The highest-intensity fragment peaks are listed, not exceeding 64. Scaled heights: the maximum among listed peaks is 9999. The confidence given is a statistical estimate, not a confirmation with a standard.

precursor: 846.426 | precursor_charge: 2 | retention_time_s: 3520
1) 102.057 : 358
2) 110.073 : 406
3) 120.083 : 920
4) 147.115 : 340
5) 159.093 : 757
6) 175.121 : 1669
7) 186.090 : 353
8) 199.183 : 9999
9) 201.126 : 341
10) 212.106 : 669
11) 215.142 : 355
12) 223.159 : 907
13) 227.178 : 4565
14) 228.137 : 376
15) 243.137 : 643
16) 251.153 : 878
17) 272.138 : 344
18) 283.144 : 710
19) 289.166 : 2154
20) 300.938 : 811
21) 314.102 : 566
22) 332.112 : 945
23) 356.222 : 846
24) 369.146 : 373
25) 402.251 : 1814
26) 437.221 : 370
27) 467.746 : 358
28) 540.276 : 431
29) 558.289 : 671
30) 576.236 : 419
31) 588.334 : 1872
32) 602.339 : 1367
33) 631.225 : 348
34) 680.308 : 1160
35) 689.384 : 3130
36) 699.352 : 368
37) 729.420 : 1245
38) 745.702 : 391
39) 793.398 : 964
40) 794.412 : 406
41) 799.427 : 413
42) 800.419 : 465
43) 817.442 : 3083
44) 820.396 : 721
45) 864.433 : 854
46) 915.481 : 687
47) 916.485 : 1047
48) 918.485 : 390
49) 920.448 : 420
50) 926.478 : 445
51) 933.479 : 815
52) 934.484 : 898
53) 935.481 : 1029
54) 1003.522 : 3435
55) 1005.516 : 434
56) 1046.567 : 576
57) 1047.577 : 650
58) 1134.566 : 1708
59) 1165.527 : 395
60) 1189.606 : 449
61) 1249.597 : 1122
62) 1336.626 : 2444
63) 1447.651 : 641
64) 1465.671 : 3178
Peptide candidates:
1. LIESDMWQTWINR, 99%
Calculated monoisotopic mass: 1690.8137 Da
Bonds covered: 11 of 12
Neutral mass: 1690.837 Da
Marked peaks:
102.057	imm(E)
159.093	imm(W)
175.121	y1
199.183	a2
215.142	int IE-CO
227.178	b2
228.137	int IN
243.137	int IE
272.138	y2-NH3
289.166	y2
314.102	int ESD-H2O
332.112	int ESD
356.222	b3
402.251	y3
540.276	b5-H2O
558.289	b5
588.334	y4
689.384	y5
799.427	y6-H2O
800.419	y6-NH3
817.442	y6
1003.522	y7
1134.566	y8
1249.597	y9
1336.626	y10
1447.651	y11-H2O
1465.671	y11
Likely co-fragmented peptide: HIPDDELLILSTGSQGEPMAALAR/3 at m/z 845.45, with b2 251.153, y7 729.420, b7 820.396, y9 915.481, b8 933.479, b9 1046.567

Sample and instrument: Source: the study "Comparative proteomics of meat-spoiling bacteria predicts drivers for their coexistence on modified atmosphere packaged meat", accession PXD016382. Recorded for this sample: material: bacterial cells; medium: meat simulation medium; time: exponential growth phase. Digested with trypsin. Acquisition: HCD on Q Exactive HF-X.